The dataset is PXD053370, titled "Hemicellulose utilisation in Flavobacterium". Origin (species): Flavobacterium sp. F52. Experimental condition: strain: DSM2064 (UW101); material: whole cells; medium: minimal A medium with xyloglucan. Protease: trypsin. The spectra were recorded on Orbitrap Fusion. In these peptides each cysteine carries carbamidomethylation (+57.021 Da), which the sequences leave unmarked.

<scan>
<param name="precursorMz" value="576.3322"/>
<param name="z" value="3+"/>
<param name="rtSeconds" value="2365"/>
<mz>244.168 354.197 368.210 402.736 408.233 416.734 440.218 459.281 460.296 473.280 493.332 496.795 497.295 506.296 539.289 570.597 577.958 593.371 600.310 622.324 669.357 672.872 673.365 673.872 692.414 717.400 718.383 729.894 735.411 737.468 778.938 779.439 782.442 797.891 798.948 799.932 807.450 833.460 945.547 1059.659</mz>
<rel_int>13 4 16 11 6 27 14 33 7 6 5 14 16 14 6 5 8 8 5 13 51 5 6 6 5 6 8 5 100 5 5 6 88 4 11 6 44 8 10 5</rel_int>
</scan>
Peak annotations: y2 = 244.17; b7 2+ = 368.21; b8 2+ = 416.73; LYY internal = 440.22; b9 2+ = 473.28; y8 2+ = 496.80; y8 2+ 13C = 497.30; y4 = 506.30; LYYV internal = 539.29; y5 = 669.36; y11 2+ = 672.87; b7-H2O = 717.40; b7-NH3 = 718.38; b7 = 735.41; y13 2+ = 778.94; y13 2+ 13C = 779.44; y6 = 782.44; y14-NH3 2+ = 798.95; y14 2+ = 807.45; b9 = 945.55
Leading candidate: IGVLHTNPILYYVPK (prob. 99%)
PTMs: none
Molecular formula: C84H131N19O20
Error: -4.1 ppm
Matched intensity: 75%
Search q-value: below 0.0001
Order not fixed by the main ion series: V3-L4, H5-N7, Y12-V13, P14-K15